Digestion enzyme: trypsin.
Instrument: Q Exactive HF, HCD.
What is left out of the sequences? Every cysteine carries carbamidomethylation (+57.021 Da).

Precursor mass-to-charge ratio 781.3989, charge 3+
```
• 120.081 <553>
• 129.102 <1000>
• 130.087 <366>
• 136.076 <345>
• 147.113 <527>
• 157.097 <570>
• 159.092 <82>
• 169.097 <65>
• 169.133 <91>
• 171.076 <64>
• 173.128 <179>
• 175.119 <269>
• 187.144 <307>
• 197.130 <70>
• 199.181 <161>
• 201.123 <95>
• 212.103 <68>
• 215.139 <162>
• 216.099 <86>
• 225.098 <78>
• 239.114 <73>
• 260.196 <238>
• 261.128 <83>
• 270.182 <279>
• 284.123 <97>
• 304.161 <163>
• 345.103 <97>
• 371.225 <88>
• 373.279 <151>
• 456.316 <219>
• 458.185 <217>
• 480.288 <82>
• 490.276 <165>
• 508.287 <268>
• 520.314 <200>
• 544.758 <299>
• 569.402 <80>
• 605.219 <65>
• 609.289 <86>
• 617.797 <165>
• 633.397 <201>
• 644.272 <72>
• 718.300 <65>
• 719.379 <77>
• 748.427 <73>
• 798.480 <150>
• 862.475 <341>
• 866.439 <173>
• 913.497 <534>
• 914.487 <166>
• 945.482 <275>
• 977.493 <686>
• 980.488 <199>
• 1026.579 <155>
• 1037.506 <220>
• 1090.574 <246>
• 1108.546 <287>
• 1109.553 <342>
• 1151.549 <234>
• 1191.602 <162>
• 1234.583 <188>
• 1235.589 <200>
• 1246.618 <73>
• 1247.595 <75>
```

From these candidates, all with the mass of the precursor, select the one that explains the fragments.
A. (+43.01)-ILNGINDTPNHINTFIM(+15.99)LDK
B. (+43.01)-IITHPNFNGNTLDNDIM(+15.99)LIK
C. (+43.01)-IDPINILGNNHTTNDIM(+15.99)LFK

Answer B: (+43.01)-IITHPNFNGNTLDNDIM(+15.99)LIK. The b and y ion matches total 3 for A, 19 for B and 3 for C.

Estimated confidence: 0.90
Peak annotations: 147.11 y1 +K, 260.20 y2 +I, 373.28 y3 +L, 187.14 y3²⁺, 520.31 y4 +M(+15.99), 633.40 y5 +I, 748.43 y6 +D, 862.48 y7 +N, 977.49 y8 +D, 1090.57 y9 +L, 157.10 b1 +(+43.01)-I, 270.18 b2 +I, 371.23 b3 +T, 508.29 b4 +H, 719.38 b6 +PN, 866.44 b7 +F, 980.49 b8 +N, 1037.51 b9 +G, 1151.55 b10 +N, 130.09 y1-NH3, 456.32 y4-CH4SO, 569.40 y5-CH4SO, 913.50 y8-CH4SO, 1026.58 y9-CH4SO, 490.28 b4-H2O, 1234.58 b11-H2O, 1235.59 b11-NH3, 617.80 b11-H2O²⁺, 129.10 a1, 480.29 a4, 197.13 int(IT-H2O), 212.10 int(PN), 215.14 int(IT), 216.10 int(NT), 239.11 int(TH), 261.13 int(IM(+15.99)), 345.10 int(DND), 458.19 int(LDND), 644.27 int(PNFNGN), 120.08 imm. F